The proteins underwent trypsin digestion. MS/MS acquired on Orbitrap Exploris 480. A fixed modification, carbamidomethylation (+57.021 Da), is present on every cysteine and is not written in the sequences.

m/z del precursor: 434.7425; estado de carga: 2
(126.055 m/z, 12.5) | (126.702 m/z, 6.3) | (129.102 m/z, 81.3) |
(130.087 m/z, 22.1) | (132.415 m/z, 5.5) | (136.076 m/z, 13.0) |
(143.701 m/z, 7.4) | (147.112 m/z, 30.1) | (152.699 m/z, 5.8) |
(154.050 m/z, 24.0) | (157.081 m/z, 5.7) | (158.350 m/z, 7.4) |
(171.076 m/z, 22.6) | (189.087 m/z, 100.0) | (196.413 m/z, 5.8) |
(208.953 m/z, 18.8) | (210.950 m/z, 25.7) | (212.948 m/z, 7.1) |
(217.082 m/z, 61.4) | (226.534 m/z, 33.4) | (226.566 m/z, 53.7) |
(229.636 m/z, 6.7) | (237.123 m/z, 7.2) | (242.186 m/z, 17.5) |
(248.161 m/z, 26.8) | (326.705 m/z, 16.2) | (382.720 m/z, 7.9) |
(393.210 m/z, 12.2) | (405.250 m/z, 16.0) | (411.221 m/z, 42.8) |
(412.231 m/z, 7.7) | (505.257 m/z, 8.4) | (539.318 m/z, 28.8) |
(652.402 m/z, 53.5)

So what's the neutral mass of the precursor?
Taking the proton mass 1.00728 off the m/z and then multiplying by 2 gives 867.470 Da.

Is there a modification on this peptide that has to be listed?
No.

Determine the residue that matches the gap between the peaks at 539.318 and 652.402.
The difference is 113.084, which corresponds to leucine or isoleucine (L/I), residue mass 113.084.

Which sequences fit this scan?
{"SELKYTK": 0.99}

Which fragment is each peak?
129.10 = y1-H2O | 130.09 = y1-NH3 | 136.08 = immonium Y | 147.11 = y1 | 189.09 = a2 | 217.08 = b2 | 229.64 = b4^2+ | 242.19 = internal-LK | 248.16 = y2 | 326.71 = y5^2+ | 393.21 = y3-H2O | 405.25 = internal-LKY | 411.22 = y3 | 539.32 = y4 | 652.40 = y5

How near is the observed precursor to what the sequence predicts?
The computed m/z is 434.7424; the error is therefore +0.3 ppm.

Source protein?
Membrane protein (JM64_07620, A0A172T4E5, Fervidobacterium pennivorans), residues 313 to 319 (shared; other genes: 1).

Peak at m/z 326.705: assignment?
m/z 326.705 is labelled y5^2+, which refers to the last 5 residues (LKYTK), charge 2+.